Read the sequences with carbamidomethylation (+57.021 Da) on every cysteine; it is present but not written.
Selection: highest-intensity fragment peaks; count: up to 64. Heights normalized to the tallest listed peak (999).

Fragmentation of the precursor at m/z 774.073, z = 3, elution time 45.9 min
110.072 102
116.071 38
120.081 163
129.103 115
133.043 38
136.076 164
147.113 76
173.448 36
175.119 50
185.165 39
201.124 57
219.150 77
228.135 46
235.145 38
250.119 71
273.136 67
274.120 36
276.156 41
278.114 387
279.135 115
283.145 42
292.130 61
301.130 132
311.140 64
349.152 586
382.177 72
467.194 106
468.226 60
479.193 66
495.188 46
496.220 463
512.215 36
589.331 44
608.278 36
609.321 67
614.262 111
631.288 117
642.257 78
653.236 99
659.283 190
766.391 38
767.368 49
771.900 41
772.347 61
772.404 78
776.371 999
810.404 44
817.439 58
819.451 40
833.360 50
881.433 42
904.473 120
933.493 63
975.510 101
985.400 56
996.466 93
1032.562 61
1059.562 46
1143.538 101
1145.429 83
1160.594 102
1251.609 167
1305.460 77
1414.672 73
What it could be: {"VMIHQPLGGVQGQASDIEITAR": "90%"}
PTMs: none; Monoisotopic mass: 2319.2005 Da; Share of listed intensity explained: 12%; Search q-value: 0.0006
Fragment matches: imm H (110.072), y1 (175.119), y5 (589.331), b5 (609.321), y7 (817.439), b7 (819.451), y8 (904.473), b9 (933.493), y9 (975.510), b10 (1032.562), y11 (1160.594)
Probable co-eluting peptide: FGSLFDATQTM[+15.9949]VSK [z=2] - y1 (147.113), b3 (292.130), y7 (810.404), y8 (881.433), y9 (996.466), y10 (1143.538)

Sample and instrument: Sample conditions: organism: mouse cecal microbiota; treatment: 100% U-13C glucose labelling; medium: deoxygenated M9 medium with 0.3 g/L sodium thioglycolate; setting: anaerobic incubation. The protein sample was treated with trypsin for digestion. Peptides were fragmented with HCD and the spectra were recorded on Orbitrap Fusion Lumos.